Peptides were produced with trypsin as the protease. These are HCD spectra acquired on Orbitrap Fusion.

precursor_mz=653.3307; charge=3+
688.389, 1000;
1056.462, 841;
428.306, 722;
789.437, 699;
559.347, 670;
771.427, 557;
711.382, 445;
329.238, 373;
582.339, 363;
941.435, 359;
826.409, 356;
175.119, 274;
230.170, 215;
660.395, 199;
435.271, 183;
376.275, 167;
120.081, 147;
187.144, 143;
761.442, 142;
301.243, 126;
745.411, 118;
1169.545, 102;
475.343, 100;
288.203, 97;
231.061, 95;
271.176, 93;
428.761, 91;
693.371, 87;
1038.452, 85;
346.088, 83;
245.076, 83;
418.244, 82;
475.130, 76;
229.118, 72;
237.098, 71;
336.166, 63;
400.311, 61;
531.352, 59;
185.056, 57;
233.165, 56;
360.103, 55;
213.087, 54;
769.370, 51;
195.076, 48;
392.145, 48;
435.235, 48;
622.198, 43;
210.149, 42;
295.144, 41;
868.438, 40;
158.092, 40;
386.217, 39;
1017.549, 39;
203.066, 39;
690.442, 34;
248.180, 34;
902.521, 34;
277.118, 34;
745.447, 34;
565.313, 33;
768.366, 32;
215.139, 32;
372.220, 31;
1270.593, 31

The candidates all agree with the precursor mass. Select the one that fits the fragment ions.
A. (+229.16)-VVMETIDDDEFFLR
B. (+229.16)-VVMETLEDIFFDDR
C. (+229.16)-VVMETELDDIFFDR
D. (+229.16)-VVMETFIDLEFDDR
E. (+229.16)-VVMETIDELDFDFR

Selected: A, (+229.16)-VVMETIDDDEFFLR.

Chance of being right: 99%
Ions assigned: 688.389 [b4], 1056.462 [y8], 428.306 [b2], 789.437 [b5], 559.347 [b3], 771.427 [b5-H2O], 711.382 [y5], 329.238 [b1], 582.339 [y4], 941.435 [y7], 826.409 [y6], 175.119 [y1], 230.170 [intact tag], 660.395 [a4], 435.271 [y3], 120.081 [imm F], 187.144 [internal TI-CO], 761.442 [a5], 301.243 [a1], 1169.545 [y9], 288.203 [y2], 231.061 [internal DD], 271.176 [y2-NH3], 693.371 [y5-H2O], 1038.452 [y8-H2O], 346.088 [internal DDD], 245.076 [internal DE], 418.244 [y3-NH3], 475.130 [internal DDDE], 229.118 [internal ID], 400.311 [a2], 531.352 [a3], 360.103 [internal DDE], 392.145 [internal DEF], 295.144 [internal FF], 158.092 [y1-NH3], 1017.549 [b7], 203.066 [internal DD-CO], 902.521 [b6], 277.118 [internal EF], 565.313 [y4-NH3], 215.139 [internal TI], 1270.593 [y10]